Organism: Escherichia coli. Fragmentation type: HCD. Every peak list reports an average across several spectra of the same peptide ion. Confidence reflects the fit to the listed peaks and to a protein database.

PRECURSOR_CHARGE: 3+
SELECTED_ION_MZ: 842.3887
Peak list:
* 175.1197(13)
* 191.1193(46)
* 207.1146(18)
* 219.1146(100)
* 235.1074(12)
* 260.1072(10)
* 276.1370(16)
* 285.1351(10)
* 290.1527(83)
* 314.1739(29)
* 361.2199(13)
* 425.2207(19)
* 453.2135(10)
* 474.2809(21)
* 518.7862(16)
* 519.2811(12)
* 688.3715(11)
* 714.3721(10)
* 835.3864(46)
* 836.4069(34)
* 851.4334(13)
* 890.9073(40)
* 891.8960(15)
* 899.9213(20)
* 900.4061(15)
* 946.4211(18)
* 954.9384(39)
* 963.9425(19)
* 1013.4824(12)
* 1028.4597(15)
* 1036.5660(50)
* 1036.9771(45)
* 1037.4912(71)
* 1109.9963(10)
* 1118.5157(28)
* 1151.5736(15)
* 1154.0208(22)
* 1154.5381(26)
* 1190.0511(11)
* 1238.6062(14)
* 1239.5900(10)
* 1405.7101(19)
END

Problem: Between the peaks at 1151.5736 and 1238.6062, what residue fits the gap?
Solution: The match is serine (S): gap 87.0326, residue mass 87.0320.

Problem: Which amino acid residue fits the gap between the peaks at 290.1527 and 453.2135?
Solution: The interval measures 163.0608 and matches tyrosine (Y), residue mass 163.0633.

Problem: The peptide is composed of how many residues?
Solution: A total of 22 residues.

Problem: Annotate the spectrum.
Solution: 191.1193 -> a2, 207.1146 -> internal AY-CO, 219.1146 -> b2, 235.1074 -> internal AY, 276.1370 -> internal FQ, 290.1527 -> b3, 425.2207 -> a4, 453.2135 -> b4, 474.2809 -> y4, 518.7862 -> y9(2+), 519.2811 -> y9(2+) isotope, 688.3715 -> y6, 835.3864 -> y15(2+), 836.4069 -> precursor-H2O(3+), 851.4334 -> y7, 890.9073 -> y16-NH3(2+), 954.9384 -> y17-NH3(2+), 1028.4597 -> y18-NH3(2+), 1036.5660 -> y9, 1036.9771 -> y18(2+), 1037.4912 -> y18(2+) isotope, 1109.9963 -> y19-NH3(2+), 1118.5157 -> y19(2+), 1151.5736 -> y10, 1154.0208 -> y20(2+), 1154.5381 -> y20(2+) isotope, 1190.0511 -> b21(2+), 1238.6062 -> y11, 1239.5900 -> y11 isotope

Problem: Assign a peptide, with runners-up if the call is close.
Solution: FAAYFQQGNMESN[Deamidated]GKYVDRNGK
Match probability: 99%

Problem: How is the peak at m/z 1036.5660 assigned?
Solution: That peak, m/z 1036.5660, is y9: the last 9 residues (GKYVDRNGK), charge 1+.

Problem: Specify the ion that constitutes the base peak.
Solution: The peak at m/z 219.1146 comes from b2, that is, the first 2 residues (FA), charge 1+.

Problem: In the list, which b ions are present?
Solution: b2, b3, b4 and b21.